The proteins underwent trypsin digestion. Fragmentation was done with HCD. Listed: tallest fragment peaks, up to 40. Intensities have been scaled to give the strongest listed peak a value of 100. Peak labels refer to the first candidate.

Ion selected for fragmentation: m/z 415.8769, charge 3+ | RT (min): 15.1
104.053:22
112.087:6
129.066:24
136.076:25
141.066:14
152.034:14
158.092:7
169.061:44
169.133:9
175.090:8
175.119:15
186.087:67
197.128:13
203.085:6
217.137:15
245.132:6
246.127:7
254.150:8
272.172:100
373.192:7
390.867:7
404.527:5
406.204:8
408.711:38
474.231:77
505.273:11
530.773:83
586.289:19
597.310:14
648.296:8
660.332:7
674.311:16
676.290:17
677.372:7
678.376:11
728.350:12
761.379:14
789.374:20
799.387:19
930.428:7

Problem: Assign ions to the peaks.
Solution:
| m/z | ion |
|---|---|
| 175.119 | y1 |
| 272.172 | y2 |
| 373.192 | y6^2 |
| 408.711 | y7^2 |
| 474.231 | y8^2 |
| 530.773 | y9^2 |
| 186.087 | b2 |
| 597.310 | y5-17 |
| 728.350 | y6-17 |
| 799.387 | y7-17 |
| 930.428 | y8-17 |
| 586.289 | y10-17^2 |
| 169.061 | b2-17 |
| 158.092 | a2 |
| 175.090 | internal MA-28 |
| 203.085 | internal MA |
| 217.137 | internal IM-28 |
| 245.132 | internal IM |
| 104.053 | immonium M |
| 112.087 | immonium R-17 |

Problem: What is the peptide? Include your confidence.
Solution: GQIMAMGREPR
Probability correct: 99%

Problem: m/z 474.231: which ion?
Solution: m/z 474.231 is identified as y8^2, representing the last 8 residues (MAMGREPR), charge 2+.